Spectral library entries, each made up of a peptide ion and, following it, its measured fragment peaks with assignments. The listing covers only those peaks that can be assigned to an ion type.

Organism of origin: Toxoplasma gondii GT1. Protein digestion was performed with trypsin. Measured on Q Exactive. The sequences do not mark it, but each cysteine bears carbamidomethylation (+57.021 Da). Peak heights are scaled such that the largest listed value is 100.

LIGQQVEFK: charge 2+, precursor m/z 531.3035
[
x = 84.045; intensity = 4.2; annotation = imm. E-H2O
x = 84.081; intensity = 15.9; annotation = imm. K-NH3
x = 86.097; intensity = 100.0; annotation = imm. L/I
x = 101.071; intensity = 6.4; annotation = imm. Q
x = 102.055; intensity = 2.2; annotation = imm. E
x = 120.081; intensity = 31.0; annotation = imm. F
x = 129.102; intensity = 15.3; annotation = y1-H2O
x = 130.087; intensity = 4.8; annotation = y1-NH3
x = 147.113; intensity = 8.0; annotation = y1
x = 158.092; intensity = 1.1; annotation = internal GQ-CO
x = 186.088; intensity = 2.8; annotation = internal GQ
x = 199.181; intensity = 50.7; annotation = a2
x = 200.140; intensity = 2.3; annotation = internal QV-CO
x = 201.124; intensity = 2.5; annotation = internal VE-CO
x = 227.175; intensity = 8.2; annotation = b2
x = 228.135; intensity = 3.7; annotation = internal QV
x = 229.117; intensity = 1.6; annotation = internal VE
x = 284.198; intensity = 1.2; annotation = b3
x = 294.183; intensity = 7.7; annotation = y2
x = 314.146; intensity = 6.6; annotation = internal GQQ
x = 339.168; intensity = 1.6; annotation = internal QVE-H2O
x = 357.175; intensity = 2.0; annotation = internal QVE
x = 405.214; intensity = 5.8; annotation = y3-H2O
x = 413.214; intensity = 4.0; annotation = internal GQQV
x = 423.225; intensity = 5.5; annotation = y3
x = 466.241; intensity = 1.3; annotation = y8-NH3++
x = 505.263; intensity = 1.1; annotation = y4-NH3
x = 522.293; intensity = 5.0; annotation = y4
x = 632.340; intensity = 1.5; annotation = y5-H2O
x = 633.325; intensity = 2.7; annotation = y5-NH3
x = 650.348; intensity = 3.8; annotation = y5
x = 761.378; intensity = 1.3; annotation = y6-NH3
x = 778.419; intensity = 1.4; annotation = y6
x = 818.397; intensity = 1.5; annotation = y7-NH3
x = 835.431; intensity = 36.3; annotation = y7
x = 948.511; intensity = 3.0; annotation = y8
]
Conf.: 99%